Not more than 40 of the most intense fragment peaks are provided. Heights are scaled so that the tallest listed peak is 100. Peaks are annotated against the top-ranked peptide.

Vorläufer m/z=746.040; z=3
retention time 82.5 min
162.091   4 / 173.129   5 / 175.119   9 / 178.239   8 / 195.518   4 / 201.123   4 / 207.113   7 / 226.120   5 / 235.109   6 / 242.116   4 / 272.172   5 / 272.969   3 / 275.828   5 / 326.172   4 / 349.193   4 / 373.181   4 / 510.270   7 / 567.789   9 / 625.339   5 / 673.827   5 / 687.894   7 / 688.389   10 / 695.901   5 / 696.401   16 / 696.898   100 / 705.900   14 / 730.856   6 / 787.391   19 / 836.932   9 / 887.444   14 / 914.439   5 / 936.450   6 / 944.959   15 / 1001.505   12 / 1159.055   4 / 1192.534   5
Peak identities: 175.119 y1 +R, 510.270 y9 2+, 567.789 y10 2+ +D, 673.827 y12 2+ +PD, 730.856 y13 2+ +N, 787.391 y14 2+ +I, 836.932 y15 2+ +V, 887.444 y16 2+ +T, 944.959 y17 2+ +D, 1001.505 y18 2+ +L, 235.109 b2 +FS, 936.450 y17-NH3 2+, 207.113 a2
Assignment: FSLDTVINPDDRVFEQGGAR, probability 99%
Modified residues: none
Chemical formula: C97H150N28O33
Intensity explained: 35%
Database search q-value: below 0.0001
Source protein: Iron-sulfur cluster assembly 2 homolog, mitochondrial (Isca2, Q9DCB8)
Protein's organism: Mus musculus
Observed mass: 2235.098 Da
Stretches of unproven order: F1-S2, P9-D10, R12-A19

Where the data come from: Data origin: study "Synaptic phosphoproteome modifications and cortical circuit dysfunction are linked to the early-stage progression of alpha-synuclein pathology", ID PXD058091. Sample source (organism): Mus musculus. The sample: strain: C57; material: sensorimotor cortex homogenate; treatment: alpha-synuclein preformed fibrils; time: 3 months post-injection; extract: phosphopeptide enrichment (PolyMAC). The protease used was trypsin. Acquisition details: instrument Orbitrap Fusion Lumos, fragmentation HCD.